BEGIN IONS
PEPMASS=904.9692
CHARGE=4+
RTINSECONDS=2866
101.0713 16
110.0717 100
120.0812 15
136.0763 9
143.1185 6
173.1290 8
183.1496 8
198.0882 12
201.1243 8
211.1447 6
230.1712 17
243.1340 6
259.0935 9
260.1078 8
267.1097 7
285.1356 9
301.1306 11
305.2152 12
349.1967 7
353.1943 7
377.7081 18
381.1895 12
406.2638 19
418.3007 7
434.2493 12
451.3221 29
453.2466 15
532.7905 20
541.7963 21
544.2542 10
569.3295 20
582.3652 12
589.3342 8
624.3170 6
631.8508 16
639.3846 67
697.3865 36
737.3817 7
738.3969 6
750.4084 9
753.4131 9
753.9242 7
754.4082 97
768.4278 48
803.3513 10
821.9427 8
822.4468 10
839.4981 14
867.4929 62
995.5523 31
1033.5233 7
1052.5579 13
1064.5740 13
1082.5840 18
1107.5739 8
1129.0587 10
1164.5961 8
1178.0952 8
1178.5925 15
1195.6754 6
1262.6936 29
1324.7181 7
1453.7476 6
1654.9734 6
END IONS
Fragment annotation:
101.0713 → immonium Q
110.0717 → immonium H
120.0812 → immonium F
136.0763 → immonium Y
173.1290 → int. SL-CO
183.1496 → int. PI-CO
201.1243 → int. SL
211.1447 → int. PI
243.1340 → int. LE
259.0935 → int. EE
260.1078 → int. VC[Carbamidomethyl]
267.1097 → int. HE
285.1356 → int. FH
301.1306 → int. YH
305.2152 → intact tag
381.1895 → int. HSGV
406.2638 → b(1)
451.3221 → y(1)
453.2466 → y(5)^2+
569.3295 → b(2)
582.3652 → y(2)
624.3170 → int. PIFHE
631.8508 → y(8)^2+
639.3846 → y(3)
697.3865 → b(3)
737.3817 → b(4)-NH3
753.4131 → y(11)^2+
754.4082 → b(4)
768.4278 → y(4)
821.9427 → y(12)^2+
822.4468 → y(12)^2+ 13C
839.4981 → a(5)
867.4929 → b(5)
995.5523 → b(6)
1052.5579 → y(6)
1064.5740 → b(7)-H2O
1082.5840 → b(7)
1178.0952 → b(18)^2+
1178.5925 → b(18)^2+ 13C
1195.6754 → b(8)
1262.6936 → y(8)
1324.7181 → b(9)
1453.7476 → b(10)
Possible sequences: {"[TMTpro]-TYQGLQSLEEVC[Carbamidomethyl]VYHSGVPIFHEGMK[TMTpro]": "99%"}
Elemental formula: C150[13C]14H252N36[15N]4O47S2
Mass error: +3.5 ppm
Share of listed intensity explained: 80%
Bond coverage: 19 of 25
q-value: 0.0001
Precursor neutral mass: 3615.848 Da
Stretches of unproven order: V11-Y14, S16-V18, P19-I20

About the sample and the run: The sample derives from Mus musculus. The sample: material: medial prefrontal cortex. Proteins were proteolysed with trypsin. The mass spectrometer was Orbitrap Fusion Lumos.